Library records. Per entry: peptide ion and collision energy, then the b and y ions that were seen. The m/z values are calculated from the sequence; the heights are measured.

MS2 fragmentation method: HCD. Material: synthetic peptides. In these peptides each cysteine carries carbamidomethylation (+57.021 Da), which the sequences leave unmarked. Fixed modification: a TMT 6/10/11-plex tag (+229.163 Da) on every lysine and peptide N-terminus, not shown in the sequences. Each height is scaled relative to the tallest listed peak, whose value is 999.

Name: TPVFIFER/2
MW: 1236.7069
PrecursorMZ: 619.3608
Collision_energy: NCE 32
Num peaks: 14
175.119 599 y1
304.162 30 y2
331.218 699 b1
451.230 40 y3
454.255 20 y7++
527.339 140 b3
564.314 40 y4
674.407 400 b4
711.382 90 y5
787.492 310 b5
810.451 30 y6
907.504 999 y7
934.560 140 b6
1063.603 200 b7

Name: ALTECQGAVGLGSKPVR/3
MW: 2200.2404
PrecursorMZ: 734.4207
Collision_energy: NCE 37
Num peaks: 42
175.119 689 y1
274.187 20 y2
301.207 889 b1
364.753 70 y4++
371.240 579 y3
408.269 70 y5++
414.291 669 b2
436.779 180 y6++
493.321 150 y7++
515.339 549 b3
521.832 410 y8++
571.366 320 y9++
606.885 120 y10++
635.396 220 y11++
644.382 999 b4
699.425 110 y12++
779.440 210 y13++
804.412 320 b5
815.530 80 y5
843.962 110 y14++
872.552 390 y6
894.485 210 y15++
916.011 110 b14++
932.471 120 b6
951.027 170 y16++
964.537 10 b15++
985.636 150 y7
989.492 230 b7
1014.072 180 b16++
1042.657 689 y8
1060.529 300 b8
1141.725 250 y9
1159.598 90 b9
1212.763 90 y10
1216.619 80 b10
1269.784 210 y11
1329.703 20 b11
1386.725 10 b12
1397.843 60 y12
1473.757 10 b13
1557.873 50 y13
1686.916 30 y14

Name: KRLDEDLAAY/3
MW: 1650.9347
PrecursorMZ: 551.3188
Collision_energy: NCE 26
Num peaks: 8
182.081 320 y1
253.118 150 y2
486.324 50 b4++
550.845 40 b5++
608.359 200 b6++
664.901 270 b7++
700.419 999 b8++
735.938 839 b9++

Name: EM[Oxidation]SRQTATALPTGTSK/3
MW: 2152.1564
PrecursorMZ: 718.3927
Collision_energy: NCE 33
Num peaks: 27
359.213 50 b1
375.194 50 b4++
376.276 120 y1
410.242 819 y6++
463.308 160 y2
466.784 100 y7++
489.747 20 b6++
525.266 30 b7++
564.355 100 y3
575.790 120 b8++
611.308 619 b9++
621.377 340 y4
667.850 999 b10++
716.377 60 b11++
722.425 250 y5
766.901 50 b12++
780.949 50 y13++
795.411 30 b13++
819.477 909 y6
824.465 30 y14++
845.935 20 b14++
897.983 10 y15++
932.561 40 y7
1003.599 30 y8
1175.683 10 y10
1221.609 30 b9
1334.694 60 b10